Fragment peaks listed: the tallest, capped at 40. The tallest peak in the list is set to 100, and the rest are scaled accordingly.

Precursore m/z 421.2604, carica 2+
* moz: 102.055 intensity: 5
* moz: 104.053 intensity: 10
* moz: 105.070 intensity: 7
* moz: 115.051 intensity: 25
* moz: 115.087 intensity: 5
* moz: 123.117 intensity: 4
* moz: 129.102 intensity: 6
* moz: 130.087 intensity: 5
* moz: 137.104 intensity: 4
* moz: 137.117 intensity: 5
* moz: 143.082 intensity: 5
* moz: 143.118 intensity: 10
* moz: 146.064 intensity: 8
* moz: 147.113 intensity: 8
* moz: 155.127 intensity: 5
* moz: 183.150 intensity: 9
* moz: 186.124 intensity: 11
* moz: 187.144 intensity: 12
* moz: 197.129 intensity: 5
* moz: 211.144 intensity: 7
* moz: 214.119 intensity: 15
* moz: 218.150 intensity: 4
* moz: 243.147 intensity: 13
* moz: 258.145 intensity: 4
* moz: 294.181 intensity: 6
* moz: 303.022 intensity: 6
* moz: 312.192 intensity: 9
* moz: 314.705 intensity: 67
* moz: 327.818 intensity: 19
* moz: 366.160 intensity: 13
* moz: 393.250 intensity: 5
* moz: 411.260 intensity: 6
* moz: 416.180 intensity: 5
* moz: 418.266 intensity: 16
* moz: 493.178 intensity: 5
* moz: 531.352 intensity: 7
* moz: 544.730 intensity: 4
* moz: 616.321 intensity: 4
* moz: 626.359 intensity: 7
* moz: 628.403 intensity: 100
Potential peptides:
1. [+43.0058]-AVPLTVAK (0.99)
Modified residues: carbamylation on the N-terminus | Formula: C38H68N10O11 | Calculated mass: 840.5069 Da | Share of listed intensity explained: 65% | Bonds covered: 6 of 7 | Source protein: Target of EGR1 protein 1 (TOE1, Q96GM8) | Location: 482-489 | Observed mass: 840.506 Da
Ions assigned: b1 115.051, y1-18 129.102, y1-17 130.087, y1 147.113, int. PL-28 183.150, a2 186.124, int. VP 197.129, int. PL 211.144, b2 214.119, y2 218.150, int. PLT-18 294.181, int. PLT 312.192, y6^2 314.705, int. VPLT 411.260, y4 418.266, y5 531.352, y6 628.403

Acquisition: The sample was sourced from Homo sapiens. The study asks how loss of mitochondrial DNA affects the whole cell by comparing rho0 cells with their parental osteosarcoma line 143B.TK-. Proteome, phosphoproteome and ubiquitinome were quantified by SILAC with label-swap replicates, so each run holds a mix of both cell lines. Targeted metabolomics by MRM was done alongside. Sample details: material: cells; strain: 143B.TK- and its rho0 derivative (mixed); method: SILAC labelling, Q Exactive; silac mix: rho0 cells versus parental 143B.TK- cells. The protease used was trypsin. Fragmented using HCD.